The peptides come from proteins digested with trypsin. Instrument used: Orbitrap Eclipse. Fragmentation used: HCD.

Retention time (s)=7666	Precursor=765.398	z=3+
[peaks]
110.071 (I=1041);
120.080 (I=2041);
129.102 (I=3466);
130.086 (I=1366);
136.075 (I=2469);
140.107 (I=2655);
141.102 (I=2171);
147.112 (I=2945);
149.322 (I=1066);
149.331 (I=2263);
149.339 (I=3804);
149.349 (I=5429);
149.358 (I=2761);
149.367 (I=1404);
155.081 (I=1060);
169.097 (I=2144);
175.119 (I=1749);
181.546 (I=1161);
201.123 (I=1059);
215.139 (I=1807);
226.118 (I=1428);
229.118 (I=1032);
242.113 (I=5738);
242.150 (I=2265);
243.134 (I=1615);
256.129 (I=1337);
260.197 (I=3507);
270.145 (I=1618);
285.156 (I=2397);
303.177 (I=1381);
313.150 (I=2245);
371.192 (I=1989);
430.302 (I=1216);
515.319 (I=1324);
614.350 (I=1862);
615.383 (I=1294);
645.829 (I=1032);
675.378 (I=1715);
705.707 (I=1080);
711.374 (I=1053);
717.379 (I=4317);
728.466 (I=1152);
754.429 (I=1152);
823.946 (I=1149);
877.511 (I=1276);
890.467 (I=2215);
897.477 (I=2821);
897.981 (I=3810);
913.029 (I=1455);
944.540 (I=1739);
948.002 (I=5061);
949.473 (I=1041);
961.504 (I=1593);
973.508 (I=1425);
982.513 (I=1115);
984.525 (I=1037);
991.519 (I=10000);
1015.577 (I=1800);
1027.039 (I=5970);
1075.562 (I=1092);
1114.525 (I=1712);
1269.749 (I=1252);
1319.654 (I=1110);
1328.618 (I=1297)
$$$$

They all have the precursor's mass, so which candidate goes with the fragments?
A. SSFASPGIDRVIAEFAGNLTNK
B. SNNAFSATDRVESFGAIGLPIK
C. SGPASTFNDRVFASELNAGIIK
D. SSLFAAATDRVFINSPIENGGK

SGPASTFNDRVFASELNAGIIK (C).

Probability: 99%
Peak identities: 147.112 y(1); 260.197 y(2); 430.302 y(4); 615.383 y(6); 728.466 y(7); 944.540 y(9); 1015.577 y(10); 823.946 y(15)^2+; 897.477 y(16)^2+; 948.002 y(17)^2+; 991.519 y(18)^2+; 1027.039 y(19)^2+; 1075.562 y(20)^2+; 717.379 y(20)^3+; 242.113 b(3); 313.150 b(4); 129.102 y(1)-H2O; 130.086 y(1)-NH3; 982.513 y(18)-H2O^2+; 1114.525 b(11)-H2O; 285.156 a(4); 226.118 int. GPA; 242.150 int. AGI; 256.129 int. PAS; 120.080 imm F; 897.981 y(16)^2+ isotope
Looks chimeric with: STVLTPMFVETQASQGTLQTR/3 at m/z 765.73, with 175.119 y(1); 675.378 y(6); 890.467 y(8); 961.504 y(9); 1319.654 y(12)